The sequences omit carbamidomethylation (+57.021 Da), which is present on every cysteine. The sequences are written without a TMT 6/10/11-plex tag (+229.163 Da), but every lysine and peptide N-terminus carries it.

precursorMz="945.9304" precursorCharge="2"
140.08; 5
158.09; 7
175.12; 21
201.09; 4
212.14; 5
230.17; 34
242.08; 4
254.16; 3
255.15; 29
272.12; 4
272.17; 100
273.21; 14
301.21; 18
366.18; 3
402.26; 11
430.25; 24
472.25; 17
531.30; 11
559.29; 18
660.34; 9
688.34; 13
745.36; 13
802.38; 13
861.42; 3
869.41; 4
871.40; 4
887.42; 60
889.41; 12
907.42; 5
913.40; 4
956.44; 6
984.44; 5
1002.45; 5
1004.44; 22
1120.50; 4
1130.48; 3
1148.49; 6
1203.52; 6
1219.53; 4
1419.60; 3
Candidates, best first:
  AEEEGGSDGSAAEAEPR (prob. 0.99)
Molecular formula: C72[13C]4H120N21[15N]O34
Calculated monoisotopic mass: 1889.8442 Da
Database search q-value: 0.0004
Protein's organism: Rattus norvegicus
Precursor neutral mass: 1889.846 Da
Residues whose order the peaks leave open: G9-S10, A12-E13, A14-E15
Annotation: y1-17 158.09, y1 175.12, int AE 201.09, intact tag 230.17, y2-18 254.16, y2-17 255.15, int AAE 272.12, y2 272.17, a1 273.21, b1 301.21, a2 402.26, b2 430.25, y4 472.25, a3 531.30, b3 559.29, a4 660.34, b4 688.34, b5 745.36, b6 802.38, a7 861.42, y9-18 869.41, b7-18 871.40, y9 887.42, b7 889.41, y10-18 984.44, y10 1002.45, b8 1004.44, a10 1120.50, b10-18 1130.48, b10 1148.49, y13 1203.52, b11 1219.53, b13 1419.60

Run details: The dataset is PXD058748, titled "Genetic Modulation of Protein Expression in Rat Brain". The sample derives from Rattus norvegicus. Sample details: material: whole brain. The proteins underwent trypsin digestion. Instrument = Orbitrap Fusion; fragmentation = HCD.